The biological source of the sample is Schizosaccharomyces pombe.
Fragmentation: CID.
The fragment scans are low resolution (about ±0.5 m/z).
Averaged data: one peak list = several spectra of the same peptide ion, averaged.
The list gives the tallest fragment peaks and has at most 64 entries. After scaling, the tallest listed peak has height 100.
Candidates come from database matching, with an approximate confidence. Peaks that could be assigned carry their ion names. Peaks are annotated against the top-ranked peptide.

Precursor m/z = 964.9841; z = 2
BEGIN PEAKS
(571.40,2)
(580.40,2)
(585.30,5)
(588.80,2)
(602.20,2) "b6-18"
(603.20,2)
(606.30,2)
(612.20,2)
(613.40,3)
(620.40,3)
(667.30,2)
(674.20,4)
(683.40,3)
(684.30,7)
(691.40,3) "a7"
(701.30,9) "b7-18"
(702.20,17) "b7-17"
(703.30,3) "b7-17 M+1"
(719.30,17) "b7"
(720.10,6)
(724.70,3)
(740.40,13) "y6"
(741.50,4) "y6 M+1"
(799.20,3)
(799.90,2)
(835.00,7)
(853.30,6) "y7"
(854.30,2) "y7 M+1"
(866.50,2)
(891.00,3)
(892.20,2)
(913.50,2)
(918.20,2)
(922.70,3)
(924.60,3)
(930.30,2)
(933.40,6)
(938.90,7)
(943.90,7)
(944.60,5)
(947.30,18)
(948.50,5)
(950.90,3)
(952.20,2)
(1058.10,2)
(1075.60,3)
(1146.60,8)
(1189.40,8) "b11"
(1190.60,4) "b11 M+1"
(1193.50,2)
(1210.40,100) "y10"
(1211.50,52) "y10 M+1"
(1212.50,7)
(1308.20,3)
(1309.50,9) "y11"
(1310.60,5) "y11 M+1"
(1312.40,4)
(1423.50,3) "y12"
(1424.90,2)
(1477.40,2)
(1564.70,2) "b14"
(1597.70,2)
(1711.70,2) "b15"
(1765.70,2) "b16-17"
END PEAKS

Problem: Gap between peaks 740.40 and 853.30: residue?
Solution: The residue matching the gap of 112.90 is leucine or isoleucine (L/I), residue mass 113.08.

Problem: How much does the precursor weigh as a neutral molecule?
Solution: 1927.954 Da, found by subtracting 1.00728 from the m/z and multiplying the difference by 2.

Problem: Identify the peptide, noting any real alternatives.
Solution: LFASSNVPM(+15.99)LLC(+57.02)QSFAK, very high

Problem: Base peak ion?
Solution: m/z 1210.40 corresponds to y10, i.e. the last 10 residues (PMLLCQSFAK), charge 1+.

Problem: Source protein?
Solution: Aspartate aminotransferase, mitochondrial (SPBC725.01, O94320), residues 268 to 284.

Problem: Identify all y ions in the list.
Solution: y6, y7, y10, y11 and y12.